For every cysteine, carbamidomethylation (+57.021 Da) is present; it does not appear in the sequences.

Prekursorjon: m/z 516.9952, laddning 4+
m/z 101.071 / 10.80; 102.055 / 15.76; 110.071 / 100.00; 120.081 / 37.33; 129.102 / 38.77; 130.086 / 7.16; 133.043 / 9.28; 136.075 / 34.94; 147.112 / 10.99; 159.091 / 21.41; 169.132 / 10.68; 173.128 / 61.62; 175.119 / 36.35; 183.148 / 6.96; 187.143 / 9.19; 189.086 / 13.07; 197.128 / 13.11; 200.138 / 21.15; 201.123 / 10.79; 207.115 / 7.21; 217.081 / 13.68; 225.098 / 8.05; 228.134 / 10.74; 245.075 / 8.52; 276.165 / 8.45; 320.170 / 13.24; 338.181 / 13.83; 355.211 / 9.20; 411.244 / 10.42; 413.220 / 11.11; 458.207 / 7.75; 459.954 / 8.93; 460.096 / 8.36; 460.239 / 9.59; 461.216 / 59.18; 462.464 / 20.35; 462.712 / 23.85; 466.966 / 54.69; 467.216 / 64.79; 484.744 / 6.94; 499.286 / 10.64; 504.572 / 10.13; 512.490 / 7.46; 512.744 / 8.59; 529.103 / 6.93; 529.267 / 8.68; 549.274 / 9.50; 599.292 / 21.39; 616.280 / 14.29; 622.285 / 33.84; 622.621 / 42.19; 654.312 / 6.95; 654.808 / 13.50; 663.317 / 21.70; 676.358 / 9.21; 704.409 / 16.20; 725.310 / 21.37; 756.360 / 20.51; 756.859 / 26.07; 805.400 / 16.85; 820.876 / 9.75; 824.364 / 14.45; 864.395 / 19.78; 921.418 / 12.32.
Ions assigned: y(1) +R = 175.119, y(2) +T = 276.165, y(3) +H = 413.220, y(3)++ = 207.115, y(9)++ = 599.292, y(10)++ +Q = 663.317, y(11)++ +W = 756.360, y(11)+++ = 504.572, y(12)++ +E = 820.876, y(13)++ +S = 864.395, y(14)+++ +H = 622.285, y(14)++++ = 466.966, b(2) +SI = 201.123, b(3) +H = 338.181, y(10)-H2O++ = 654.312, y(10)-NH3++ = 654.808, b(3)-H2O = 320.170, a(2) = 173.128, p-H2O++++ = 512.490, p-NH3++++ = 512.744, Q immonium = 101.071, E immonium = 102.055, H immonium = 110.071, C(cam) immonium = 133.043, W immonium = 159.091, y(14)++++ M+1 = 467.216, y(14)+++ M+1 = 622.621, y(11)++ M+1 = 756.859
First choice: SIHSEWQERPLCEHTR (prob. 0.99)
Formula: C87H133N29O28S
Mass error: -3.8 ppm
Matched intensity: 55%
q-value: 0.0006
Taxon: Homo sapiens
Precursor neutral mass: 2063.952 Da
Termini: one end was not made by the enzyme
Order taken from the database: S1-I2, E8-E13

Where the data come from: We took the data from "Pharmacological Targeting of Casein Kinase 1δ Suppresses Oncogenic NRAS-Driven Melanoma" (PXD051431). Species of origin: Homo sapiens. Sample details: material: cells; treatment: bait: FLAG-S-USP46; extract: tandem affinity purification (anti-FLAG then S-protein). enzyme=trypsin. Fragmentation: HCD; instrument: Q Exactive.